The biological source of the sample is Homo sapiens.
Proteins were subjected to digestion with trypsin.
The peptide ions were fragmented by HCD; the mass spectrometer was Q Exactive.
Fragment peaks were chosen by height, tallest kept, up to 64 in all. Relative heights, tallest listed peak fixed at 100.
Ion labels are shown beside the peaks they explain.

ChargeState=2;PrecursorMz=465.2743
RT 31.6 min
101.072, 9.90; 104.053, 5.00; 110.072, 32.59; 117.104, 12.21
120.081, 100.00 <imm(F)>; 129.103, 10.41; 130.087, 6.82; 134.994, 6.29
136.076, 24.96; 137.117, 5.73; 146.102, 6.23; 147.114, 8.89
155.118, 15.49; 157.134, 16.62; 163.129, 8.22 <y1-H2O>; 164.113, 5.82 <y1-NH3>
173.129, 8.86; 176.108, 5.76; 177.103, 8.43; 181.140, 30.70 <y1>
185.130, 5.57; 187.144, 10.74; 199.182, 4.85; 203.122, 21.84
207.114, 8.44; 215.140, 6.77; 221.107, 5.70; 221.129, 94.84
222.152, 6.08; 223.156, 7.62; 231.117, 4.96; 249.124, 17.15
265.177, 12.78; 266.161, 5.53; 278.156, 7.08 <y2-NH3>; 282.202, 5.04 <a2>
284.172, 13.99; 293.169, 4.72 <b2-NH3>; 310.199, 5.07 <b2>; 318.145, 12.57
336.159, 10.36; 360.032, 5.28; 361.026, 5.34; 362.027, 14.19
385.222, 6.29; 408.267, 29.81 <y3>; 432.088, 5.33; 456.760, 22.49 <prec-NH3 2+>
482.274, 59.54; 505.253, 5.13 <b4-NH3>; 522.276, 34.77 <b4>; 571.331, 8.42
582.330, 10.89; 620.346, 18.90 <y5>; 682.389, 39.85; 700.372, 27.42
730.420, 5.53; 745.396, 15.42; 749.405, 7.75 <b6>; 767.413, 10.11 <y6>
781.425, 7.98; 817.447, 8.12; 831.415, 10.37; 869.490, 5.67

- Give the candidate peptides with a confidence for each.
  {"R[+6.0201]FPDLNR[+6.0201]": 0.95}

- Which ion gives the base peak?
  Peak at m/z 120.081, assigned imm(F): the immonium ion of phenylalanine.

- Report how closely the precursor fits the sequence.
  m/z (calc) = 465.2714; error = +6.3 ppm.

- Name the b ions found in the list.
  b2, b4 and b6.